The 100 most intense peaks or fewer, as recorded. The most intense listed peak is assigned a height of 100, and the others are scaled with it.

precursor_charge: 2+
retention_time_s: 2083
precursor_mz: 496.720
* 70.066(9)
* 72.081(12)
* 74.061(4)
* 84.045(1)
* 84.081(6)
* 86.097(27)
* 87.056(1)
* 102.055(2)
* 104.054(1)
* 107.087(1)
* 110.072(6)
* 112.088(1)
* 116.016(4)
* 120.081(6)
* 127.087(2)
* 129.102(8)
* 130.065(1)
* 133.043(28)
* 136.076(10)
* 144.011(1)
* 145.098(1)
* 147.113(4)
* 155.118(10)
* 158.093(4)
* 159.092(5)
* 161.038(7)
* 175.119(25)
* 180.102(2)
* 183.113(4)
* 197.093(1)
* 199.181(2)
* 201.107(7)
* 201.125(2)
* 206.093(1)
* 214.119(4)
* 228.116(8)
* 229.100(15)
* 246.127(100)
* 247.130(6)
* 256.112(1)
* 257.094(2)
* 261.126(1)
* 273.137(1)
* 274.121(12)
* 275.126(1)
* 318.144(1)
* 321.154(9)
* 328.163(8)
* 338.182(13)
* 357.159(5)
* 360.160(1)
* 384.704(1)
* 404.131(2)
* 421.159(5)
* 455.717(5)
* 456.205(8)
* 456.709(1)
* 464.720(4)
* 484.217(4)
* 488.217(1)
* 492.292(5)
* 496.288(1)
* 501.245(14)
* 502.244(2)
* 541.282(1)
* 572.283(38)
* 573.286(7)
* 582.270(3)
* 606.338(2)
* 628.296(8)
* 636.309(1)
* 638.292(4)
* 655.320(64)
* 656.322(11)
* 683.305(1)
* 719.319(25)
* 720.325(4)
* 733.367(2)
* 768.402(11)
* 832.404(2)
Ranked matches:
1) C[+57.0215]LM[+15.9949]AYYR (firm)
Modified residues: carbamidomethylation on C1 and oxidation on M3; Calculated mass: 991.4256 Da; Share of listed intensity explained: 70%; Bond coverage: 6 of 6; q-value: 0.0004; From protein: NTR domain-containing protein (DPMN_172131, A0A9D4E2J1); Position in protein: 734-740; Order not fixed by the main ion series: none
What each peak is: 175.119 (y1); 338.182 (y2); 501.245 (y3); 572.283 (y4); 719.319 (y5); 360.160 (y5²⁺); 832.404 (y6); 274.121 (b2); 421.159 (b3); 158.093 (y1-NH3); 321.154 (y2-NH3); 484.217 (y3-NH3); 655.320 (y5-CH4SO); 328.163 (y5-CH4SO²⁺); 768.402 (y6-CH4SO); 256.112 (b2-H2O); 357.159 (b3-CH4SO); 133.043 (a1); 246.127 (a2); 464.720 (precursor-CH4SO²⁺); 261.126 (int LM[+15.9949]); 86.097 (imm(L/I)); 104.054 (imm(M)); 112.088 (imm(R-NH3)); 136.076 (imm(Y)); 247.130 (a2 M+1); 275.126 (b2 M+1); 502.244 (y3 M+1); 573.286 (y4 M+1); 656.322 (y5-CH4SO M+1); 720.325 (y5 M+1)

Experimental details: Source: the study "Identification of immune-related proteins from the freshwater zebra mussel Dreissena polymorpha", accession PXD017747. Origin (species): Dreissena polymorpha. Peptides were generated by digestion with trypsin. MS instrument: Q Exactive HF.